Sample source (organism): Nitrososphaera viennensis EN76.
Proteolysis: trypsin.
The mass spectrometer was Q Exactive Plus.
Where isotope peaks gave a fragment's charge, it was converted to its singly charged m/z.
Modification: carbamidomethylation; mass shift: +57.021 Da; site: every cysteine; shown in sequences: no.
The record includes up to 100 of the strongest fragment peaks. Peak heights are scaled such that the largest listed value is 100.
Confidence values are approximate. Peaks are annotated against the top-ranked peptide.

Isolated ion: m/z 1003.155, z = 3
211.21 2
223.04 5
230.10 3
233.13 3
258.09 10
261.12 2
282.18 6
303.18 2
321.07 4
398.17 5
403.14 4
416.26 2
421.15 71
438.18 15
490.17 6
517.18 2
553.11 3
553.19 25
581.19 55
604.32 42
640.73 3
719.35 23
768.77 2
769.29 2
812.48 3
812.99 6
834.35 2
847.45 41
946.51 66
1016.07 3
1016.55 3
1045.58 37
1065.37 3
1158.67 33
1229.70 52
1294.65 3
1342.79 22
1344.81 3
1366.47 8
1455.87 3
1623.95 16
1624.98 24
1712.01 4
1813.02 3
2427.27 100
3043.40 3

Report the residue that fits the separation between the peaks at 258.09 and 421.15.
The step is 163.06; tyrosine (Y) has residue mass 163.06 and matches it.

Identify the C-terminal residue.
It is arginine (R).

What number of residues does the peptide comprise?
It has 27 residues.

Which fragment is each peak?
230.10 is a2+, 233.13 is int. PY-CO, 258.09 is b2+, 261.12 is int. PY, 282.18 is int. PAL, 303.18 is y2+, 398.17 is int. PGNE, 403.14 is b3-H2O+, 416.26 is y3+, 421.15 is b3+, 553.19 is a4+, 581.19 is b4+, 604.32 is y5+, 719.35 is y6+, 812.48 is y15++, 847.45 is y7+, 946.51 is y8+, 1045.58 is y9+, 1065.37 is b9+, 1158.67 is y10+, 1229.70 is y11+, 1342.79 is y12+, 1366.47 is b12-H2O+, 1455.87 is y13+, 1623.95 is y15+, 2427.27 is y23+

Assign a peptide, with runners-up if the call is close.
CPYCPGNESMTSPALLALVVKDGMLQR
Certainty: high, 99%
Alternatives: none